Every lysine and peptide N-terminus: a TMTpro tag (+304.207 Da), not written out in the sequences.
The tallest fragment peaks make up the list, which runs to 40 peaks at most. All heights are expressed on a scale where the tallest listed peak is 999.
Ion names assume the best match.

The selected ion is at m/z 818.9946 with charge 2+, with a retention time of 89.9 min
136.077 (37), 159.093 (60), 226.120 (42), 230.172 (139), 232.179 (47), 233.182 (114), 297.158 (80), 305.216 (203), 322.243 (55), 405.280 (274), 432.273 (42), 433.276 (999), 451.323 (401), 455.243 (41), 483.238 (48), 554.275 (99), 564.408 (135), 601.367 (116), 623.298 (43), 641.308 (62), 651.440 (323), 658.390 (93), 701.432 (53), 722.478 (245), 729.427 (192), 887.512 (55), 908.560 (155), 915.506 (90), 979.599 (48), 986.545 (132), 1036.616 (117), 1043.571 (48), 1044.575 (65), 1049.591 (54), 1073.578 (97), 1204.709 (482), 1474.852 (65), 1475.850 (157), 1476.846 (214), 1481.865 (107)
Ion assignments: 433.276 (b1) | 1204.709 (y9) | 451.323 (y1) | 651.440 (y3) | 405.280 (a1) | 722.478 (y4) | 305.216 (cleaved tag) | 729.427 (b5) | 908.560 (y5) | 564.408 (y2) | 986.545 (b7) | 1036.616 (y7) | 601.367 (b3) | 554.275 (PAGAWA internal) | 1073.578 (b8) | 658.390 (b4) | 915.506 (b6) | 297.158 (PAGA internal) | 159.093 (W immonium) | 887.512 (a6) | 701.432 (a5) | 979.599 (y6) | 483.238 (PAGAW internal) | 226.120 (PAG internal)
Proposed peptide: QPAGAWASIK [0.99]
PTMs: only the fixed ones
Molecular formula: C63[13C]14H123N15[15N]4O19
Monoisotopic mass: 1635.9594 Da
Mass error: +9.3 ppm
Neutral mass: 1635.975 Da

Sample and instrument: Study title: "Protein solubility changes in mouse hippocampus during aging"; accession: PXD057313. The origin of the sample is Mus musculus. Sample details: run type: fraction series; material: hippocampus; fraction: 12. Proteolytic enzyme: trypsin. Acquisition: HCD on Orbitrap Exploris 480.